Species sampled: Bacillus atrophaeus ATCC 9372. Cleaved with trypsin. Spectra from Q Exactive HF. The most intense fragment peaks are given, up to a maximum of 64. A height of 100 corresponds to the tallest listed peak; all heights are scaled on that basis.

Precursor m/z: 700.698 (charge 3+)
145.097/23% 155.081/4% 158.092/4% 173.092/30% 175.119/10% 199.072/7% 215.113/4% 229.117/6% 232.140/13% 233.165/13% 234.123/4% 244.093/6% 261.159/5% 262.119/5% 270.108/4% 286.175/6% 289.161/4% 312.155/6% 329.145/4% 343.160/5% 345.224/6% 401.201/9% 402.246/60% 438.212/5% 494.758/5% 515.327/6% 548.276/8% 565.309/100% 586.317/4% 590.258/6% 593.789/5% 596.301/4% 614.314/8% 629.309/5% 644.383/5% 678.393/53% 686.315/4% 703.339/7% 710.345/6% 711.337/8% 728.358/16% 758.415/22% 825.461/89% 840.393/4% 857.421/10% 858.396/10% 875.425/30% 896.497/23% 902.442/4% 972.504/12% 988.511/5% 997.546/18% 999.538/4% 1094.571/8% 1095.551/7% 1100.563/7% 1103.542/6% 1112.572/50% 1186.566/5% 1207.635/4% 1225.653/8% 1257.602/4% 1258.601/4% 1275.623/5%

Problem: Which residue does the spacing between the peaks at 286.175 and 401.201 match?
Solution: Peak-to-peak difference 115.026; matches aspartate (D), residue mass 115.027.

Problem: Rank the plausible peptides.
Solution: TALDGGVNFIDTAFIYGLGR
Confidence: high, 99%

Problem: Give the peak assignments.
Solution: y1 +R at 175.119, y2 +G at 232.140, y3 +L at 345.224, y4 +G at 402.246, y5 +Y at 565.309, y6 +I at 678.393, y7 +F at 825.461, y8 +A at 896.497, y9 +T at 997.546, y10 +D at 1112.572, y11 +I at 1225.653, b2 +TA at 173.092, b3 +L at 286.175, b4 +D at 401.201, b7 +GGV at 614.314, b8 +N at 728.358, b9 +F at 875.425, b10 +I at 988.511, b11 +D at 1103.542, b13 +TA at 1275.623, y1-NH3 at 158.092, y2-NH3 at 215.113, y10-H2O at 1094.571, y10-NH3 at 1095.551, y11-H2O at 1207.635, b2-H2O at 155.081, b7-H2O at 596.301, b8-H2O at 710.345, b8-NH3 at 711.337, b9-H2O at 857.421, b9-NH3 at 858.396, b12-H2O at 1186.566, b13-H2O at 1257.602, b13-NH3 at 1258.601, a2 at 145.097, a7 at 586.317, int. LD at 229.117, int. FI-CO at 233.165, int. NF-CO at 234.123, int. FI at 261.159, int. NF at 262.119, int. DGGV at 329.145, int. LDGG at 343.160
Probably co-isolated: GPVALSETFVQDVNEILNR, 3+, precursor 701.04. Ions: y2 at 289.161, y4 at 515.327, y6 at 758.415, y8 at 972.504, y9 at 1100.563